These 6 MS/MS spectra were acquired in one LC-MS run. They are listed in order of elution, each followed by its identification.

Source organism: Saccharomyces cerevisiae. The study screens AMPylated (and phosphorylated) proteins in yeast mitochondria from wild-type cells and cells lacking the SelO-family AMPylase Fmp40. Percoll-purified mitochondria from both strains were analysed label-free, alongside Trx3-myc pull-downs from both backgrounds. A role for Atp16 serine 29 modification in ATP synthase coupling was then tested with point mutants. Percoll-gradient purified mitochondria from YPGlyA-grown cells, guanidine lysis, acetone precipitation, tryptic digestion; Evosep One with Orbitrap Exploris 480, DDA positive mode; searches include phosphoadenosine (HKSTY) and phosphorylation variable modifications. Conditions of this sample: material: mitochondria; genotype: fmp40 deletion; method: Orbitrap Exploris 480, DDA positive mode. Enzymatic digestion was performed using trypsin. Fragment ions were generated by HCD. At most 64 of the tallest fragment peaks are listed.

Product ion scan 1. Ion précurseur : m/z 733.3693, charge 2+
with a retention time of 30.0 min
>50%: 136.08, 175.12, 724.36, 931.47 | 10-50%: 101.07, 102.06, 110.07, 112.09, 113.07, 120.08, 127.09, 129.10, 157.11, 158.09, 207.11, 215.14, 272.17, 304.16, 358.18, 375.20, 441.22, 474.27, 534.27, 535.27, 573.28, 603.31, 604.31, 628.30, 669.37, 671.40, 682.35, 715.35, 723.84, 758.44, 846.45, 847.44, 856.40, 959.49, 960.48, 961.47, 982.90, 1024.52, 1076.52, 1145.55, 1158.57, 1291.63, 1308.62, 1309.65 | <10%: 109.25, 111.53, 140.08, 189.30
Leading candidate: RYVDTLFEHER selected as M+1 (near certain, 99%)
Modified residues: none
Bonds covered: 6 of 10
Labelled peaks: 175.12 is y1, 304.16 is y2, 441.22 is y3, 931.47 is y7, 1145.55 is y9, 573.28 is y9++, 1308.62 is y10, 534.27 is b4, 1024.52 is b8, 157.11 is y1-H2O, 158.09 is y1-NH3, 724.36 is parent-NH3++, 215.14 is TL internal, 102.06 is immonium E, 110.07 is immonium H, 112.09 is immonium R-NH3, 120.08 is immonium F, 136.08 is immonium Y

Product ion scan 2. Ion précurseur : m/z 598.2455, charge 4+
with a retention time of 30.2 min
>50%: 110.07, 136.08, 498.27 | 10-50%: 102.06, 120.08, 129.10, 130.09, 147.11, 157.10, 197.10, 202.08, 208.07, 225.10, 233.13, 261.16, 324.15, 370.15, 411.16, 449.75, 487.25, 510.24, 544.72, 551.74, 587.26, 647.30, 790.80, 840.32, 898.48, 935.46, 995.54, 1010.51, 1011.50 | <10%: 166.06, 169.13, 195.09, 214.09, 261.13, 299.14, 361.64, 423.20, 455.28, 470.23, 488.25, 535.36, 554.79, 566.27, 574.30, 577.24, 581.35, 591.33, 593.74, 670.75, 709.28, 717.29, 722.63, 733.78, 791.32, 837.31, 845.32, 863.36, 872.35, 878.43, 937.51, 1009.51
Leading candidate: SHGEVHYYEAEAYDVDPENK + a calcium ion in place of two protons (+37.947 Da) (site open) (very likely, 90%)
Labelled peaks: 147.11 is y1, 261.16 is y2, 487.25 is y4, 370.15 is y6++, 544.72 is y9++, 709.28 is y12++, 790.80 is y13++, 872.35 is y14++, 722.63 is y18+++, 225.10 is b2, 411.16 is b4, 510.24 is b5, 647.30 is b6, 324.15 is b6++, 551.74 is b9++, 587.26 is b10++, 129.10 is y1-H2O, 130.09 is y1-NH3, 470.23 is y4-NH3, 361.64 is y6-NH3++, 837.31 is y7-NH3, 197.10 is a2, 593.74 is parent-H2O++++, 195.09 is HG internal, 423.20 is HGEV internal, 102.06 is immonium E, 110.07 is immonium H, 136.08 is immonium Y

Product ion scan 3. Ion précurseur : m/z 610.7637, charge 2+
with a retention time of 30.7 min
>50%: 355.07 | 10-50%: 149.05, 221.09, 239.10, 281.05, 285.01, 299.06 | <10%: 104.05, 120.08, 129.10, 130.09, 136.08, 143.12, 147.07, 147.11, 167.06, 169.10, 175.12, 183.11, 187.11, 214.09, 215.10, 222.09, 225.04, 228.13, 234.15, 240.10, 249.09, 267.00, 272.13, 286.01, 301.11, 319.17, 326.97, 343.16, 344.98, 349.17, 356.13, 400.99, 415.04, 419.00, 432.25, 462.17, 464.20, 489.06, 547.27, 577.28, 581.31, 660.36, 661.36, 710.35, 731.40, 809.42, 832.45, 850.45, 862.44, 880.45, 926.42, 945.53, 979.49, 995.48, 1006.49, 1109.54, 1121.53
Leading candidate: FM(ox)DYALN(deam)DSK (very likely, 90%)
Modified residues: oxidation on M2 and deamidation on N7
Bonds covered: 6 of 9
Labelled peaks: 147.11 is y1, 234.15 is y2, 349.17 is y3, 464.20 is y4, 577.28 is y5, 926.42 is y8, 129.10 is y1-H2O, 130.09 is y1-NH3, 104.05 is immonium M, 120.08 is immonium F, 136.08 is immonium Y

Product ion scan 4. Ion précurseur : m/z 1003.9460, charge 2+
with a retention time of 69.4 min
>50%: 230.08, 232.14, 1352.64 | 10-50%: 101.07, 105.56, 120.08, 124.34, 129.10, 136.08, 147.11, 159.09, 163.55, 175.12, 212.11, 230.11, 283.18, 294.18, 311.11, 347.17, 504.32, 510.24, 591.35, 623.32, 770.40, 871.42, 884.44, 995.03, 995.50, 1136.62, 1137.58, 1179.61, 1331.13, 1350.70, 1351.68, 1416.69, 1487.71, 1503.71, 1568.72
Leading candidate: YM(ox)QTDPNWANFLYN(deam)GR (near certain, 99%)
Modified residues: oxidation on M2 and deamidation on N14
Bonds covered: 10 of 15
Labelled peaks: 175.12 is y1, 232.14 is y2, 347.17 is y3, 510.24 is y4, 623.32 is y5, 770.40 is y6, 884.44 is y7, 1352.64 is y11, 1568.72 is y13, 311.11 is b2, 101.07 is immonium Q, 120.08 is immonium F, 136.08 is immonium Y, 159.09 is immonium W

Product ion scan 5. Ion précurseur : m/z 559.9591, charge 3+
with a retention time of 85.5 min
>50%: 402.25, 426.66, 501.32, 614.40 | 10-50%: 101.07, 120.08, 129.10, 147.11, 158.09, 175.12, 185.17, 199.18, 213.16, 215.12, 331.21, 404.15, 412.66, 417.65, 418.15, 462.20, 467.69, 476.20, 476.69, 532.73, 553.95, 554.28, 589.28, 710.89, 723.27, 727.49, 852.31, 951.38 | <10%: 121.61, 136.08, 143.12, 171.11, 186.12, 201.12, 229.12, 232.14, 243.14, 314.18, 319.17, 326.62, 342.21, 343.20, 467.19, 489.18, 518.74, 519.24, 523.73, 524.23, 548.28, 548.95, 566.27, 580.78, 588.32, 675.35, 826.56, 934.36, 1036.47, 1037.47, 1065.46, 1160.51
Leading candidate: QENLEAEVLLVAVGR with a potassium ion in place of a proton (+37.956 Da); the site is not settled (very likely, 90%)
Labelled peaks: 175.12 is y1, 232.14 is y2, 331.21 is y3, 402.25 is y4, 501.32 is y5, 614.40 is y6, 727.49 is y7, 826.56 is y8, 710.89 is y13++, 723.27 is b6, 852.31 is b7, 951.38 is b8, 158.09 is y1-NH3, 215.12 is y2-NH3, 314.18 is y3-NH3, 588.32 is y11-H2O++, 934.36 is b8-NH3, 101.07 is a1, 553.95 is parent-H2O+++, 554.28 is parent-NH3+++, 143.12 is VA-CO internal, 171.11 is VA internal, 185.17 is VL-CO internal, 201.12 is EV-CO internal, 213.16 is VL internal, 229.12 is EV internal, 342.21 is EVL internal

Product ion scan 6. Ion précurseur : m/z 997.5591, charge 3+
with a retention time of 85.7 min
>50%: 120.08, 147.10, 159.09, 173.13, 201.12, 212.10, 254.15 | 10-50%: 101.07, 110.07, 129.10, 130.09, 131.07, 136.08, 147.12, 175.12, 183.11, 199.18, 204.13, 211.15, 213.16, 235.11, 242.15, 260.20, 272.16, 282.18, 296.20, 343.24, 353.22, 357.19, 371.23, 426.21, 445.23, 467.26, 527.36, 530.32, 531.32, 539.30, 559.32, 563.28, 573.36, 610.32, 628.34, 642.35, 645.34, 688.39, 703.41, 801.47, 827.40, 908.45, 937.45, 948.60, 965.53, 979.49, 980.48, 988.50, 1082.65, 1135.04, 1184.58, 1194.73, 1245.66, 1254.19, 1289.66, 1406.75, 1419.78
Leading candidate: VTAVIGAIVDVHFEQSELPAILN(deam)ALEIK (very likely, 90%)
Modified residues: deamidation on N23
Bonds covered: 10 of 27
Labelled peaks: 147.12 is y1, 260.20 is y2, 573.36 is y5, 688.39 is y6, 801.47 is y7, 1082.65 is y10, 1254.19 is y23++, 201.12 is b2, 272.16 is b3, 371.23 is b4, 129.10 is y1-H2O, 130.09 is y1-NH3, 1245.66 is y23-NH3++, 183.11 is b2-H2O, 254.15 is b3-H2O, 353.22 is b4-H2O, 173.13 is a2, 242.15 is IGA internal, 282.18 is LPA internal, 101.07 is immonium Q, 110.07 is immonium H, 120.08 is immonium F